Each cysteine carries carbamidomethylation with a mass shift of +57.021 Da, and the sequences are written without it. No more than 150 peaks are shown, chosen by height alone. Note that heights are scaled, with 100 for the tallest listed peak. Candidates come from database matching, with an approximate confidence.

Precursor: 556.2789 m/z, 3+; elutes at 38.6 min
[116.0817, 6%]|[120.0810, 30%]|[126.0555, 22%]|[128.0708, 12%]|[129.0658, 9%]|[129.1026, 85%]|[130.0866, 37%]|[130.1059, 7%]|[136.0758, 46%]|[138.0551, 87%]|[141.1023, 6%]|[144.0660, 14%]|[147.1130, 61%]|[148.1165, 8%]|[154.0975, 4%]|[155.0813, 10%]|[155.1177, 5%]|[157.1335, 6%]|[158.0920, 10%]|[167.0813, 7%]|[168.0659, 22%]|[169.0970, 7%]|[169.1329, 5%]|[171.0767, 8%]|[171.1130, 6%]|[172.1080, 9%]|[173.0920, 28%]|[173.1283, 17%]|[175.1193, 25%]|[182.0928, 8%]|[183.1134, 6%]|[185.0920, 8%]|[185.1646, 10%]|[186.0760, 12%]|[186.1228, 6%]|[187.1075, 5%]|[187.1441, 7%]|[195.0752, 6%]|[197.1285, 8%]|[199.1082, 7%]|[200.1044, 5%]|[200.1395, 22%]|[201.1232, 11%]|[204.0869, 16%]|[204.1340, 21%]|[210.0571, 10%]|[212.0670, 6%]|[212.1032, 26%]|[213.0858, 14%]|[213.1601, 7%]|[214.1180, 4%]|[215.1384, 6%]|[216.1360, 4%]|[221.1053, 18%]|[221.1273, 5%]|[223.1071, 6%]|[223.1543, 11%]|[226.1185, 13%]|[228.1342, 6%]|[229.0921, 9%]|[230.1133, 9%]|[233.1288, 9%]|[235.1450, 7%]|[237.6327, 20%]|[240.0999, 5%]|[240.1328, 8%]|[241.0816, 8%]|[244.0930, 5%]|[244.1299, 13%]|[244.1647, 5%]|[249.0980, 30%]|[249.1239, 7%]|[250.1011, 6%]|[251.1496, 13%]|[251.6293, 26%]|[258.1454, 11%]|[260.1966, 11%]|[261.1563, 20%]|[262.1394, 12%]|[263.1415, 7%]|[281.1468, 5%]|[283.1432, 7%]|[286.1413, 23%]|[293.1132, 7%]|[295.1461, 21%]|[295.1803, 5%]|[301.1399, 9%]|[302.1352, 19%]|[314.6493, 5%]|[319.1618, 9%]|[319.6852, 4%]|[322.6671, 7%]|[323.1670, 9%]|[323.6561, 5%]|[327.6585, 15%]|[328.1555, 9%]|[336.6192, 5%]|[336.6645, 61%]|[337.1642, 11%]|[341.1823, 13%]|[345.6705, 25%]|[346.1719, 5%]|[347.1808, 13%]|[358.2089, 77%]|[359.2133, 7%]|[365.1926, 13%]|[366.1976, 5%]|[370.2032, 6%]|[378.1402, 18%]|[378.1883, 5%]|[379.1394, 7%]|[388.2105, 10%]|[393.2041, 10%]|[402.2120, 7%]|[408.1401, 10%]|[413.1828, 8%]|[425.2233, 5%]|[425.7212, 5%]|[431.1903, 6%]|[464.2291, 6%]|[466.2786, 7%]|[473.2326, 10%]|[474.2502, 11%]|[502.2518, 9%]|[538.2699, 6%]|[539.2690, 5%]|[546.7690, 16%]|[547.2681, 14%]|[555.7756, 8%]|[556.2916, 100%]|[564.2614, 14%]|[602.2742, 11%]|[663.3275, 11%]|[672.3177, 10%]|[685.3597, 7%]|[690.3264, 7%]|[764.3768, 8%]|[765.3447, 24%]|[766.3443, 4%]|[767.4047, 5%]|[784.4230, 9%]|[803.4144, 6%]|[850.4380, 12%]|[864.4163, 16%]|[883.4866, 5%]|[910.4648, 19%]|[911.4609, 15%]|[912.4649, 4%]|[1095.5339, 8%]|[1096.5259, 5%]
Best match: HLNHSTIVYEDPNK (high)
Modified residues: none
Chemical formula: C73H111N21O24
Precursor mass error: +2.3 ppm
Backbone bonds with an ion: 12 of 13
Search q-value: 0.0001
From protein: WD_REPEATS_REGION domain-containing protein (swan-1, Q93758)
Residues: 254-267
Precursor neutral mass: 1665.815 Da
Residues whose order the peaks leave open: H1-L2
Fragment annotation: 129.1026: y1-18, 130.0866: y1-17, 130.1059: y1-18 13C, 136.0758: imm. Y, 147.1130: y1, 148.1165: y1 13C, 223.1543: a2, 244.1299: y2-17, 251.1496: b2, 251.6293: b4^2, 261.1563: y2, 286.1413: b5-18^2, 295.1461: b5^2, 336.6645: b6-18^2, 337.1642: b6-18^2 13C, 341.1823: y3-17, 345.6705: b6^2, 346.1719: b6^2 13C, 347.1808: b3-18, 358.2089: y3, 359.2133: y3 13C, 365.1926: b3, 366.1976: b3 13C, 393.2041: b7-18^2, 402.2120: b7^2, 408.1401: int YED, 473.2326: y4, 502.2518: b4, 602.2742: y5, 672.3177: b6-18, 690.3264: b6, 765.3447: y6, 766.3443: y6 13C, 803.4144: b7, 864.4163: y7

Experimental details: Organisms in this study: Caenorhabditis elegans and Homo sapiens. Digestion was done with trypsin. The instrument was Q Exactive HF, and the fragmentation method was HCD.